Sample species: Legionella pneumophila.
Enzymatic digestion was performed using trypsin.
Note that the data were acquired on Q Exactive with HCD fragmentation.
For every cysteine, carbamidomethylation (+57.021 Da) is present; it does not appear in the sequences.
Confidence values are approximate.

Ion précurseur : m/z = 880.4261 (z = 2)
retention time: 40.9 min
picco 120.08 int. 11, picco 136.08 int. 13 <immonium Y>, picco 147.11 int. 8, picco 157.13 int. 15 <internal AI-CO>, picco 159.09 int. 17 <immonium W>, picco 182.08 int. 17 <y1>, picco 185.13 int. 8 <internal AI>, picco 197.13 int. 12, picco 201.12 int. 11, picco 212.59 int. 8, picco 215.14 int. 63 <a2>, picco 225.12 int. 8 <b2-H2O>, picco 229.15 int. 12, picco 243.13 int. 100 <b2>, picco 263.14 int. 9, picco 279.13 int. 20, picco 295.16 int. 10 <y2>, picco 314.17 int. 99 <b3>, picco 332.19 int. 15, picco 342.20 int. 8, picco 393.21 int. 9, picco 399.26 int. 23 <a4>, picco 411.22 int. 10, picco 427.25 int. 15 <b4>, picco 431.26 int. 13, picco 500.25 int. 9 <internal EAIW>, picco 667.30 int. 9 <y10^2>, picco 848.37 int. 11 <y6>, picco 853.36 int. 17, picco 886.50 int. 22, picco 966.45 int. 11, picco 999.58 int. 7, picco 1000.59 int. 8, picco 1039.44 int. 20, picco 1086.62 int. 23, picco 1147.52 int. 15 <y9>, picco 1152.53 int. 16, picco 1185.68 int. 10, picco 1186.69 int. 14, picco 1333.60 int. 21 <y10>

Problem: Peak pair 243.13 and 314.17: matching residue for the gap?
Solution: Between the peaks lies a gap of 71.04, matching alanine (A), for which the residue mass is 71.04.

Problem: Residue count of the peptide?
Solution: The peptide is 14 residues long.

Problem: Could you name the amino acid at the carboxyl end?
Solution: Tyrosine, Y.

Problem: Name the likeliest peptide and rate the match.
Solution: LEAIWGEIHCQQIY
Confidence in the match: 99%

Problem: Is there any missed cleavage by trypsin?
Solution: None.

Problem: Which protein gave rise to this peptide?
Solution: Patatin (I8Y58_002016, A0AAN5R5J2), residues 67 to 80; it is shared, with other genes numbering 5.

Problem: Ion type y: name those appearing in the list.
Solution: y1, y2, y6, y9 and y10.